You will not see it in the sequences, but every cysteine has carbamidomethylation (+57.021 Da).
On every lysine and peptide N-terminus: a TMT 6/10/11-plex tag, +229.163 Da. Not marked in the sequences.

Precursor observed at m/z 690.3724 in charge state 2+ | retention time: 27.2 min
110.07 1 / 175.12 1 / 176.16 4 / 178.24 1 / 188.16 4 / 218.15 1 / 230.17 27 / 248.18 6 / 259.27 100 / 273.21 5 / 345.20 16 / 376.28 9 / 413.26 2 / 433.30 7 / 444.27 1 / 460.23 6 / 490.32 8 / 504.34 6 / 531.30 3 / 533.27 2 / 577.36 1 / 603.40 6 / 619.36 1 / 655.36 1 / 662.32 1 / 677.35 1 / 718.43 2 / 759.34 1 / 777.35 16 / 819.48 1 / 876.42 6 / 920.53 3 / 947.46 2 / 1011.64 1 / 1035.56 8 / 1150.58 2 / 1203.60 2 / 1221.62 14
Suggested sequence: N(+0.98)DTTDVAGK
ID confidence: confident
Formula: C52[13C]8H100N12[15N]2O22
Theoretical neutral mass: 1378.7346 Da
Error: -3.1 ppm
Intensity explained: 43%
Cleavages seen: 8 of 8
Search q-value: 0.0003
Protein match: Uncharacterized protein YozQ (yozQ, Q7WY68)
Position in protein: 51-59
Neutral mass: 1378.730 Da
Residues the ladder does not order: none
Assigned peaks:
- 376.28: y1
- 433.30: y2
- 504.34: y3
- 603.40: y4
- 718.43: y5
- 819.48: y6
- 920.53: y7
- 1035.56: y8
- 345.20: b1
- 460.23: b2
- 662.32: b4
- 777.35: b5
- 876.42: b6
- 947.46: b7
- 759.34: b5-H2O
- 533.27: a3
- 230.17: intact tag

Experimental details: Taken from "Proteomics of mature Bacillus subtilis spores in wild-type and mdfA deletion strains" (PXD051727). The specimen is from Bacillus subtilis PY79. Enzymatic digestion was performed using trypsin. Source instrument: Orbitrap Fusion.